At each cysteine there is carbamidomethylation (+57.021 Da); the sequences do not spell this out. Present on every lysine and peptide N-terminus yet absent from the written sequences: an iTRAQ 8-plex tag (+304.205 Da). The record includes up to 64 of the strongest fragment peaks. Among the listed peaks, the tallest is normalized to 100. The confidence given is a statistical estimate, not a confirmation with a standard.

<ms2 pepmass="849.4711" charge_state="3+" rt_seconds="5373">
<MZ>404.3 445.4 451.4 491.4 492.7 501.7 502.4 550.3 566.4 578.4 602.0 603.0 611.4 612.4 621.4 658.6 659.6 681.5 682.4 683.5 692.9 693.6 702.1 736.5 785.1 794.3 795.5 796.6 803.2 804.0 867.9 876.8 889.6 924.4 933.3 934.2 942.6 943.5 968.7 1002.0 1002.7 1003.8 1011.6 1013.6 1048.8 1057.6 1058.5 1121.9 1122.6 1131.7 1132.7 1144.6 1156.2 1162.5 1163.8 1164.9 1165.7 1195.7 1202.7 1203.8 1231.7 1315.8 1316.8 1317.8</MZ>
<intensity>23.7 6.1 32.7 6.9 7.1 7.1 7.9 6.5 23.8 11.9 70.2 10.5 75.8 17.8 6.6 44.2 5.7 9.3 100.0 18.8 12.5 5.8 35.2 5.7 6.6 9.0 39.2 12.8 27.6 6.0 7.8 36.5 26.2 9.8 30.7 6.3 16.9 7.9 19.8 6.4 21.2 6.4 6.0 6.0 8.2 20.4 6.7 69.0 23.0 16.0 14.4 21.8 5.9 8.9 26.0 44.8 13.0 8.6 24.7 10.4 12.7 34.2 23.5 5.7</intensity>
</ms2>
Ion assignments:
404.3 b1
451.4 y1
491.4 b2
566.4 b8^2
578.4 b3
602.0 b9^2
611.4 y2
612.4 y2 iso1
658.6 b10^2
682.4 y3
683.5 y3 iso1
702.1 b11^2
736.5 b12-H2O^2
795.5 y4
796.6 y4 iso1
803.2 b13^2
876.8 b14^2
889.6 b6
933.3 b15^2
942.6 y5
943.5 y5 iso1
968.7 b16^2
1002.7 b7
1003.8 b7 iso1
1048.8 b17^2
1057.6 y6
1058.5 y6 iso1
1131.7 b8
1132.7 b8 iso1
1144.6 y7
1202.7 b9
1203.8 b9 iso1
1231.7 y8
1315.8 b10
1316.8 b10 iso1
Ranked matches:
  VSSPTLLEALSSDFLACK (secure, 99%)
Monoisotopic mass: 2545.3923 Da; Mass error: -0.3 ppm; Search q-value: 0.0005; Observed mass: 2545.391 Da; Order not fixed by the main ion series: P4-L6

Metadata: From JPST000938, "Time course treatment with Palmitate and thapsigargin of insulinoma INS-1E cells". Organism of origin: Rattus rattus. Proteins digested, iTRAQ 8-plex labelled, pooled, fractionated by liquid chromatography (fractions each run separately), analysed by LC-MS/MS on LTQ Orbitrap Velos. The proteins were cleaved with trypsin. Acquired on LTQ Orbitrap Velos with CID. MS2 resolution: low (0.5 m/z tolerance).